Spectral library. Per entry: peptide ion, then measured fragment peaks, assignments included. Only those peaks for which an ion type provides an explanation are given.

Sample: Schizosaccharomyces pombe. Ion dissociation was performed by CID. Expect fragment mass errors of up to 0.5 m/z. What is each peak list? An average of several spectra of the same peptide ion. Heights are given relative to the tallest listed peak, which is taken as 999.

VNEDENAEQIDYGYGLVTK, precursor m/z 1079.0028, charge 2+
517.40	147	y5
680.50	78	y6
737.40	461	y7
738.40	117	y7 13C
755.30	99	b7-NH3
772.30	78	b7
884.30	108	b8-NH3
900.40	407	y8
1012.40	111	b9-NH3
1015.50	999	y9
1016.50	298	y9 13C
1029.40	124	b9
1124.30	74	b10-H2O
1125.40	192	b10-NH3
1128.50	433	y10
1129.60	158	y10 13C
1142.40	271	b10
1143.40	92	b10 13C
1239.50	134	b11-H2O
1240.60	77	b11-H2O 13C
1256.60	381	y11
1257.60	333	y11 13C
1385.60	438	y12
1386.60	181	y12 13C
1403.60	90	b12-NH3
1420.50	150	b12
1421.60	83	b12 13C
1456.70	161	y13
1457.70	74	y13 13C
1570.70	148	y14
1571.80	82	y14 13C
1640.60	118	b14
1810.70	87	b16
1909.80	98	b17
1910.90	80	b17 13C
ID confidence: confident, 99%

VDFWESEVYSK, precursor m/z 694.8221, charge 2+
397.20	255	y3
496.20	179	y4
530.10	133	b4-H2O
548.30	115	b4
587.80	405	y9^2
625.40	200	y5
659.20	177	b5-H2O
712.30	457	y6
713.30	118	y6 13C
841.30	999	y7
893.30	109	b7
992.30	179	b8
1027.40	637	y8
1028.30	123	y8 13C
1155.40	237	b9
1174.50	298	y9
1175.50	128	y9 13C
1289.50	78	y10
ID confidence: confident, 99%

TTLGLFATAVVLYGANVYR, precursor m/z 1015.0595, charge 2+
551.30	381	y4
622.30	330	y5
679.40	999	y6
680.40	160	y6 13C
842.40	888	y7
843.40	169	y7 13C
858.40	100	b9-H2O
955.50	533	y8
956.60	135	y8 13C
957.40	157	b10-H2O
975.40	134	b10
1054.50	305	y9
1055.70	105	y9 13C
1056.60	170	b11-H2O
1074.70	142	b11
1153.60	240	y10
1169.60	250	b12-H2O
1187.60	275	b12
1188.60	110	b12 13C
1224.70	103	y11
1325.70	104	y12
1332.60	333	b13-H2O
1333.60	130	b13-H2O 13C
1350.60	379	b13
1351.70	162	b13 13C
1389.60	157	b14-H2O
1407.70	183	b14
1408.70	97	b14 13C
1460.70	158	b15-H2O
1478.70	245	b15
1479.80	118	b15 13C
1592.80	109	b16
1692.00	269	b17
1692.80	166	b17 13C
1854.90	153	b18
1856.10	101	b18 13C
ID confidence: confident, 99%

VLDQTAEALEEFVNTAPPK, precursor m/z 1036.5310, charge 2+
341.30	490	y3
412.30	92	y4
609.40	80	y6-H2O
627.30	219	y6
726.30	153	y7
828.30	62	b8
873.50	154	y8
923.60	77	b9-H2O
941.40	126	b9
1002.70	130	y9
1070.40	90	b10
1131.60	182	y10
1132.70	116	y10 13C
1199.40	142	b11
1244.70	118	y11
1315.70	96	y12
1316.70	57	y12 13C
1346.70	120	b12
1444.70	188	y13
1445.70	392	b13
1446.50	136	b13 13C
1559.90	83	b14
1660.70	171	b15
1713.70	720	b16-H2O
1731.70	999	b16
1732.80	370	b16 13C
ID confidence: confident, 99%

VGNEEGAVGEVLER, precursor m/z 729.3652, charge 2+
304.20	49	y2
417.30	108	y3
511.20	39	b5-H2O
512.20	47	b5-NH3
516.30	160	y4
529.10	50	b5
639.30	57	b7-H2O
640.30	190	b7-NH3
645.40	98	y5
702.40	999	y6
703.40	199	y6 13C
720.60	233	parent-H2O^2
738.40	53	b8-H2O
739.30	152	b8-NH3
756.30	66	b8
801.40	383	y7
802.50	92	y7 13C
872.40	102	y8
925.40	42	b10-NH3
929.50	456	y9
930.50	119	y9 13C
942.40	48	b10
1024.50	41	b11-NH3
1058.50	208	y10
1059.60	65	y10 13C
1187.50	41	y11
ID confidence: confident, 99%